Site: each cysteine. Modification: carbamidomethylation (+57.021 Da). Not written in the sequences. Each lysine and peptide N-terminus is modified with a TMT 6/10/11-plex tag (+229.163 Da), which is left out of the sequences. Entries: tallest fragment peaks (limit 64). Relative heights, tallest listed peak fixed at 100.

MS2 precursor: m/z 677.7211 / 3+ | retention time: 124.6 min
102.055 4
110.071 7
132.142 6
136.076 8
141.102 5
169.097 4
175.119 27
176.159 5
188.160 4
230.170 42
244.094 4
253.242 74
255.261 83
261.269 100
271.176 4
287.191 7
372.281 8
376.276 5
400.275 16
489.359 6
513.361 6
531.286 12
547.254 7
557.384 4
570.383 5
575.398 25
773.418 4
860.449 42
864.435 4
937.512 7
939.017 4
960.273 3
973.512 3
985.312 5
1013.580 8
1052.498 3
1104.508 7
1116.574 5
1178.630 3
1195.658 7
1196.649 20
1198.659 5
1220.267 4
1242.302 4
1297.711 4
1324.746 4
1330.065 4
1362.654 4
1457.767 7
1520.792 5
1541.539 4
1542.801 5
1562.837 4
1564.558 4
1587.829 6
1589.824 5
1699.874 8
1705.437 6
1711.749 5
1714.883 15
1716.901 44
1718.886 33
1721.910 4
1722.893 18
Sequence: GLLGKEDSLENEIR, 0.99
Chemical formula: C82[13C]8H153N21[15N]2O29; Mass error: +0.1 ppm; Species: Mytilus galloprovincialis; Measured neutral mass: 2030.141 Da; Residues whose order the peaks leave open: E6-D7, L9-E10, N11-I13
Identified fragments:
y1	175.119
y4	531.286
y6	773.418
y7	860.449
y9	1104.508
b1	287.191
b2	400.275
b3	513.361
b4	570.383
y2-NH3	271.176
a2	372.281
imm. E	102.055
tag ion	230.170

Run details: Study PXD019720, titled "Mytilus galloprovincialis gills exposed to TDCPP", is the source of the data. Species of origin: Mytilus galloprovincialis. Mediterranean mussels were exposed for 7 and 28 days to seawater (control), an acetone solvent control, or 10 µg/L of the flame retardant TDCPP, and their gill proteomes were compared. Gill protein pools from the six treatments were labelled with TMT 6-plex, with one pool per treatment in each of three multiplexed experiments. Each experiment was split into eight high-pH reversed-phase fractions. Recorded for this sample: run type: fraction series; material: gills; mixed conditions: control, solvent control (acetone) and TDCPP 10 µg/L at 7 and 28 days; extract: high pH reversed-phase peptide fraction; fraction: fraction 4. Enzyme: trypsin. Mass spectrometer: LTQ Orbitrap Elite.